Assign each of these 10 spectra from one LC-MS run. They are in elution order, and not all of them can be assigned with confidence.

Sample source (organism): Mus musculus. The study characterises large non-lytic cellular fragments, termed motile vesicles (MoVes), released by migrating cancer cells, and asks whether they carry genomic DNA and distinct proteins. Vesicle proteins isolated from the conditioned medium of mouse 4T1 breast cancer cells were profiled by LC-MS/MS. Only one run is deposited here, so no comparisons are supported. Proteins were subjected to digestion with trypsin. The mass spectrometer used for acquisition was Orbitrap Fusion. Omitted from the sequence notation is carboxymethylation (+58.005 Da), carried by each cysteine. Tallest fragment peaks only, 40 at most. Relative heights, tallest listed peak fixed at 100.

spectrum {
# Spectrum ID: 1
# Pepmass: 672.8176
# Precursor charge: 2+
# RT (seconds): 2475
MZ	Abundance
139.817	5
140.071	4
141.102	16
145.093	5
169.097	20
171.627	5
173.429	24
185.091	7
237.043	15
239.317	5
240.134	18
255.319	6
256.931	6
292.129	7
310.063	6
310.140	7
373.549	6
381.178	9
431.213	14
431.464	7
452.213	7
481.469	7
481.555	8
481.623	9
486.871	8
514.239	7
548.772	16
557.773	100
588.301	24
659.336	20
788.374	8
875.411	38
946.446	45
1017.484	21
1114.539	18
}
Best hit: ETPAASEAPS[Formyl]SAAK
Probability: 45%
Lower-ranked matches: ETPAASEAPSS[Formyl]AAK (45%)
Explained peaks (best match):
m/z 141.102: int(PA-CO)
m/z 169.097: int(PA)
m/z 240.134: int(PAA)
m/z 310.140: b3-H2O+
m/z 381.178: b4-H2O+
m/z 452.213: b5-H2O+
m/z 548.772: y12-H2O++
m/z 557.773: y12++
m/z 588.301: y6+
m/z 659.336: y7+
m/z 788.374: y8+
m/z 875.411: y9+
m/z 946.446: y10+
m/z 1017.484: y11+
m/z 1114.539: y12+

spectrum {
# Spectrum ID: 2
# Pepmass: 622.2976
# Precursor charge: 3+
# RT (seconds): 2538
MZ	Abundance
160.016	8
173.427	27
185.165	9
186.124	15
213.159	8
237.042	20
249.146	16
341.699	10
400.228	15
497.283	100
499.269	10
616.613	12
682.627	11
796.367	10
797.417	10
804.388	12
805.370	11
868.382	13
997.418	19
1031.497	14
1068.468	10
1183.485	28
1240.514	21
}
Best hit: [Formyl]-SPGTRPEDEADGKPPQR
Probability: 20%
Lower-ranked matches: S[Formyl]PGTRPEDEADGKPPQR (10%)
Explained peaks (best match):
m/z 186.124: int(GK)
m/z 249.146: y4++
m/z 341.699: y6++
m/z 400.228: y3+
m/z 497.283: y4+
m/z 616.613: parent-NH3+++
m/z 797.417: y7+
m/z 868.382: b8+
m/z 997.418: b9+
m/z 1068.468: b10+
m/z 1183.485: b11+
m/z 1240.514: b12+

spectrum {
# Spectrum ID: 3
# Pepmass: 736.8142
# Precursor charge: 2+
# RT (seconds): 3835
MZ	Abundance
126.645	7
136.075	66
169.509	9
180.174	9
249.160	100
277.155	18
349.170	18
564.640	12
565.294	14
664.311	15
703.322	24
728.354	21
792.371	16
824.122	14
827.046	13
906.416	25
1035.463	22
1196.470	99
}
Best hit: YICENQDSIS[Formyl]SK
Probability: 45%
Lower-ranked matches: YICENQDSISS[Formyl]K (45%)
Explained peaks (best match):
m/z 136.075: Imm-Y
m/z 249.160: a2+
m/z 277.155: b2+
m/z 349.170: y3+
m/z 664.311: y6+
m/z 792.371: y7+
m/z 906.416: y8+
m/z 1035.463: y9+
m/z 1196.470: y10+

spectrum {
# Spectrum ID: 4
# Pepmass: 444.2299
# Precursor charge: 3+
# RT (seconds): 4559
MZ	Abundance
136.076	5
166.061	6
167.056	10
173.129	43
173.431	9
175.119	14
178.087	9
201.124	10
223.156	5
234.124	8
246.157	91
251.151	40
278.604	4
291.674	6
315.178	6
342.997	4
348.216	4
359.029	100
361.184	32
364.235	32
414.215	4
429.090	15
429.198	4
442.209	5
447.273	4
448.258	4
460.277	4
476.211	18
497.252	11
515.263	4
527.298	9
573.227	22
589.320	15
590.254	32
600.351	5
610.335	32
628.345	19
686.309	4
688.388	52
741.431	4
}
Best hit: IHLYTLNDN[Deamidated]AR
Probability: 99%
Explained peaks:
m/z 136.076: Imm-Y
m/z 175.119: y1+
m/z 223.156: a2+
m/z 246.157: y2+
m/z 251.151: b2+
m/z 361.184: y3+
m/z 364.235: b3+
m/z 414.215: int(HLY)
m/z 476.211: y4+
m/z 515.263: int(HLYT)
m/z 527.298: b4+
m/z 573.227: y5-NH3+
m/z 590.254: y5+
m/z 600.351: a5+
m/z 610.335: b5-H2O+
m/z 628.345: b5+
m/z 686.309: y6-NH3+
m/z 741.431: b6+

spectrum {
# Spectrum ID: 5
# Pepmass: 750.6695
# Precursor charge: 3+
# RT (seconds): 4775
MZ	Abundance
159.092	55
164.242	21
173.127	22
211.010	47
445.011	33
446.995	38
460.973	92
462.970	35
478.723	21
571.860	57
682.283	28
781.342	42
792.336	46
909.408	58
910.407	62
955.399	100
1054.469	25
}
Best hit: VAHSDDGVQWTVYEEQGS[Formyl]SK
Probability: 20%
Lower-ranked matches: VAHSDDGVQWTVYEEQGSS[Formyl]K (20%)
Explained peaks (best match):
m/z 159.092: Imm-W
m/z 682.283: b7+
m/z 781.342: b8+
m/z 792.336: y7+
m/z 909.408: b9+
m/z 910.407: b9+ 13C
m/z 955.399: y8+
m/z 1054.469: y9+

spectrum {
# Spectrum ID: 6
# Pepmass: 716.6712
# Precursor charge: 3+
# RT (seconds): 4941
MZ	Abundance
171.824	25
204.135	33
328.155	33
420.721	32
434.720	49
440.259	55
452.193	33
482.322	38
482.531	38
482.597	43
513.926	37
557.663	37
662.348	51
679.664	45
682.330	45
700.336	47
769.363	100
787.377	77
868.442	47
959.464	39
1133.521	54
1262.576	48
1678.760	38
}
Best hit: HTFSGVASVESSS[Formyl]GEAFHVGK
Probability: 30%
Explained peaks:
m/z 204.135: y2+
m/z 434.720: b9-H2O++
m/z 440.259: y4+
m/z 682.330: b7-H2O+
m/z 700.336: b7+
m/z 769.363: b8-H2O+
m/z 787.377: b8+
m/z 868.442: b9-H2O+
m/z 959.464: y9+
m/z 1133.521: y11+
m/z 1262.576: y12+

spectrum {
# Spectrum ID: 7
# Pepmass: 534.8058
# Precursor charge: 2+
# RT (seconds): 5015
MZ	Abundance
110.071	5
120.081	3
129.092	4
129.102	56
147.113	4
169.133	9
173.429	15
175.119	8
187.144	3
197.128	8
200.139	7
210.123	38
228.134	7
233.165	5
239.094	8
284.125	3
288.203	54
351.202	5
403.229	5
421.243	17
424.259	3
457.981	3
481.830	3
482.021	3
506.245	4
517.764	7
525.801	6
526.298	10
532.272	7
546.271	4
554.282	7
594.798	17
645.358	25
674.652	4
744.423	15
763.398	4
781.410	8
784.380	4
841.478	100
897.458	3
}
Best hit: [Formyl]-AKPVLEDLR
Probability: 85%
Explained peaks:
m/z 169.133: int(PV-CO)
m/z 175.119: y1+
m/z 197.128: int(PV)
m/z 200.139: a2+
m/z 210.123: b2-H2O+
m/z 228.134: b2+
m/z 288.203: y2+
m/z 403.229: y3+
m/z 421.243: y7++
m/z 424.259: b4+
m/z 525.801: parent-H2O++
m/z 526.298: parent-NH3++
m/z 532.272: y4+
m/z 554.282: int(PVLED)
m/z 645.358: y5+
m/z 744.423: y6+
m/z 763.398: b7-H2O+
m/z 781.410: b7+
m/z 841.478: y7+

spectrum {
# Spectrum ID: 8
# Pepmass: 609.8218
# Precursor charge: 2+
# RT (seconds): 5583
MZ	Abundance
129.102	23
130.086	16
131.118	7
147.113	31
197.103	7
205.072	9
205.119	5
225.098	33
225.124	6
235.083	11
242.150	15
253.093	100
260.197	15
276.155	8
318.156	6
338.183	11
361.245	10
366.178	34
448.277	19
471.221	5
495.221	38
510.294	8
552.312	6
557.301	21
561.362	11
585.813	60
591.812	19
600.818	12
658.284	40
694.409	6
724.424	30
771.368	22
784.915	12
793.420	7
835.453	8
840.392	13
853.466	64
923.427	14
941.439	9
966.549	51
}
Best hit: [Formyl]-SHLEYLSTLK
Probability: 85%
Lower-ranked matches: S[Formyl]HLEYLSTLK (5%)
Explained peaks (best match):
m/z 129.102: y1-H2O+
m/z 130.086: y1-NH3+
m/z 147.113: y1+
m/z 225.098: a2+
m/z 235.083: b2-H2O+
m/z 253.093: b2+
m/z 260.197: y2+
m/z 338.183: a3+
m/z 361.245: y3+
m/z 366.178: b3+
m/z 448.277: y4+
m/z 471.221: b8-H2O++
m/z 495.221: b4+
m/z 552.312: y9++
m/z 561.362: y5+
m/z 600.818: parent-H2O++
m/z 658.284: b5+
m/z 724.424: y6+
m/z 771.368: b6+
m/z 835.453: y7-H2O+
m/z 840.392: b7-H2O+
m/z 853.466: y7+
m/z 941.439: b8-H2O+
m/z 966.549: y8+

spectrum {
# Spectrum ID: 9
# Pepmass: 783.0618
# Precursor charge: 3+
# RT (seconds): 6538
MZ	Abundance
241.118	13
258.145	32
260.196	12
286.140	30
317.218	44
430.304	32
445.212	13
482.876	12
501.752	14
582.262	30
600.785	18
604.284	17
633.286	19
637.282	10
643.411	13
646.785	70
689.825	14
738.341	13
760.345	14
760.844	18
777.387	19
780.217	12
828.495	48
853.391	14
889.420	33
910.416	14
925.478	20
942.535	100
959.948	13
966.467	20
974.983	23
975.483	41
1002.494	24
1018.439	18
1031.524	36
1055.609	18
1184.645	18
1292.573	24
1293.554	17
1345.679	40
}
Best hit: N[Deamidated]GLLTDHHICEINGQNVIGLK
Probability: 95%
Explained peaks:
m/z 258.145: a3+
m/z 260.196: y2+
m/z 286.140: b3+
m/z 317.218: y3+
m/z 430.304: y4+
m/z 445.212: b8++
m/z 501.752: b9++
m/z 582.262: b10++
m/z 643.411: y6+
m/z 646.785: b11++
m/z 760.345: b13++
m/z 760.844: b13++ 13C
m/z 777.387: parent-NH3+++
m/z 828.495: y8+
m/z 889.420: b8+
m/z 942.535: y9+
m/z 966.467: y17-NH3++
m/z 974.983: y17++
m/z 975.483: y17++ 13C
m/z 1002.494: b9+
m/z 1031.524: y18++
m/z 1055.609: y10+
m/z 1292.573: b11+
m/z 1345.679: y12+

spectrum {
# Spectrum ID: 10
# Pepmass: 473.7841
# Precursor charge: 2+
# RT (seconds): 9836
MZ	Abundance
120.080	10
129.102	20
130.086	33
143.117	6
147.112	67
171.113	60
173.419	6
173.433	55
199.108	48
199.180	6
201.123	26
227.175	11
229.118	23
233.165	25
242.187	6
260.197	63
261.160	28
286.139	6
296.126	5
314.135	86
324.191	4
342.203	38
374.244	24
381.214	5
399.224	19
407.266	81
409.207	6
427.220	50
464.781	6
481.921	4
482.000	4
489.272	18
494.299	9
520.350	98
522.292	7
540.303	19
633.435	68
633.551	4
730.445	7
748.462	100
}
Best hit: [Formyl]-GLDLLFLK
Probability: 85%
Explained peaks:
m/z 120.080: Imm-F
m/z 129.102: y1-H2O+
m/z 130.086: y1-NH3+
m/z 147.112: y1+
m/z 171.113: a2+
m/z 199.108: b2+
m/z 199.180: int(LL-CO)
m/z 201.123: int(LD-CO)
m/z 227.175: int(LL)
m/z 229.118: int(LD)
m/z 233.165: int(LF-CO)
m/z 242.187: y2-H2O+
m/z 260.197: y2+
m/z 261.160: int(LF)
m/z 286.139: a3+
m/z 296.126: b3-H2O+
m/z 314.135: b3+
m/z 342.203: int(LDL)
m/z 374.244: int(LLF)
m/z 399.224: a4+
m/z 407.266: y3+
m/z 409.207: b4-H2O+
m/z 427.220: b4+
m/z 464.781: parent-H2O++
m/z 489.272: int(DLLF)
m/z 520.350: y4+
m/z 522.292: b5-H2O+
m/z 540.303: b5+
m/z 633.435: y5+
m/z 730.445: y6-H2O+
m/z 748.462: y6+